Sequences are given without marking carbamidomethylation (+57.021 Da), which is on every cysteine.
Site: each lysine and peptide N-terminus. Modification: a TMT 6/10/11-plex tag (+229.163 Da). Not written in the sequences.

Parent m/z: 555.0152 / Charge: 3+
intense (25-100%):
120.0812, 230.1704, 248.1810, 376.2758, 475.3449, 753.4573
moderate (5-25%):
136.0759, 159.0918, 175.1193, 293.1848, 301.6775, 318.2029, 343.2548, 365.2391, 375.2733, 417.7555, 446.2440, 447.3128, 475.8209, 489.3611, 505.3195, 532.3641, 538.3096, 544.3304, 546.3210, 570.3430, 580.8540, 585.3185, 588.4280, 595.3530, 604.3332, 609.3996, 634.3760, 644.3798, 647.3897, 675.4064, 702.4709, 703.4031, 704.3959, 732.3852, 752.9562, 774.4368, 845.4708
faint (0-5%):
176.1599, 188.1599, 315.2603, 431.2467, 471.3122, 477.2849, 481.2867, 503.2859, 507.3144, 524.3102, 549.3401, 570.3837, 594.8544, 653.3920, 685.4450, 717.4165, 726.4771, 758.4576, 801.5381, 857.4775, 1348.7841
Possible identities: {"TDRFLVNLVK": "99%"}
Calculated mass: 1662.0234 Da; Share of listed intensity explained: 47%; Bonds covered: 7 of 9; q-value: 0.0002; Protein match: Afamin (AFM, P43652); Residues: 547-556; Order taken from the database: T1-D2, F4-L5
Peak annotations: 230.1704 is intact tag, 376.2758 is y1, 120.0812 is imm. F, 475.3449 is y2, 732.3852 is b4-NH3, 538.3096 is b7^2, 585.3185 is b3-NH3, 301.6775 is b3^2, 702.4709 is y4, 845.4708 is b5-NH3, 609.3996 is y8^2, 446.2440 is b2, 588.4280 is y3, 644.3798 is b9^2, 481.2867 is b6^2, 801.5381 is y5, 549.3401 is precursor-NH3^3, 685.4450 is y4-NH3, 594.8544 is b8^2

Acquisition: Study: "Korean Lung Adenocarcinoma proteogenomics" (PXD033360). This sample is of Homo sapiens origin. Conditions of this sample: material: lung tissue; clinical group: never-smoker lung adenocarcinoma without EGFR or ALK alteration; extract: tryptic peptides, high-pH reversed-phase fraction, global proteome; fraction: 24. Proteins were cut into peptides with trypsin. These are HCD spectra acquired on Q Exactive.